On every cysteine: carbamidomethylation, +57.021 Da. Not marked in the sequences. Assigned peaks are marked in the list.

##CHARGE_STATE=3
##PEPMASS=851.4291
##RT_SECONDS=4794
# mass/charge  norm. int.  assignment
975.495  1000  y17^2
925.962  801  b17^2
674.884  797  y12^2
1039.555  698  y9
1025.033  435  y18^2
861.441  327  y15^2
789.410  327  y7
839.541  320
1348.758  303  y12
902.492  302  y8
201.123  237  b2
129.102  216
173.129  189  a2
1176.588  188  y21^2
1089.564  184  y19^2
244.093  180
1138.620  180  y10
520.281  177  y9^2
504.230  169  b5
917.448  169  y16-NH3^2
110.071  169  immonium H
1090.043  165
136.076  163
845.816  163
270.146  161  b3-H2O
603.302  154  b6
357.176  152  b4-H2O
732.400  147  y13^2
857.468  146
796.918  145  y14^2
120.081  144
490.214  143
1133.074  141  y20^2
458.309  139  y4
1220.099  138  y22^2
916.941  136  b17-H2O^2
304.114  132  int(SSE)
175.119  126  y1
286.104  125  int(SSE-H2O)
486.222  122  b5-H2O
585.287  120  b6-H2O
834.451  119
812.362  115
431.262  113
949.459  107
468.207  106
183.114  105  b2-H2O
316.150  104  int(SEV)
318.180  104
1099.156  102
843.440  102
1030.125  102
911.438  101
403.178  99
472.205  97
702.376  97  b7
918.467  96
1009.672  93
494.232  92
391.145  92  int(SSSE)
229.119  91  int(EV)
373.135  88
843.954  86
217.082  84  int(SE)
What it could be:
1. LSSSEVVEEEDPLVHLSEDVIAR: 0.99
Mods: none
Molecular formula: C109H178N28O42
Cleavages seen: 18 of 22
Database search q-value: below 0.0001
Measured neutral mass: 2551.265 Da
Stretches of unproven order: P12-L13, E18-D19, V20-A22
Probable second peptide in the scan: NELHNLLDKPQLQGIPVLVLGNK/3 at m/z 851.49, with b2 244.093, y3 318.180, y4 431.262, b7 834.451, y8 839.541

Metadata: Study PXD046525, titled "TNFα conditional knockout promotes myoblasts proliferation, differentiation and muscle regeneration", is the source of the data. Organism(s): Mus musculus. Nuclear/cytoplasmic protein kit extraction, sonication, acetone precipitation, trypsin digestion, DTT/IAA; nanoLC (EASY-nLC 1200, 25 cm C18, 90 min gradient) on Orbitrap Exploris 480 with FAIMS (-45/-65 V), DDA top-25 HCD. Sample conditions: material: primary myoblasts; genotype: floxed control (Tnf flox); time: 2 days differentiation; extract: cytoplasmic protein fraction. The peptides come from proteins digested with trypsin. The mass spectrometer used was Orbitrap Exploris 480, with HCD as the fragmentation method.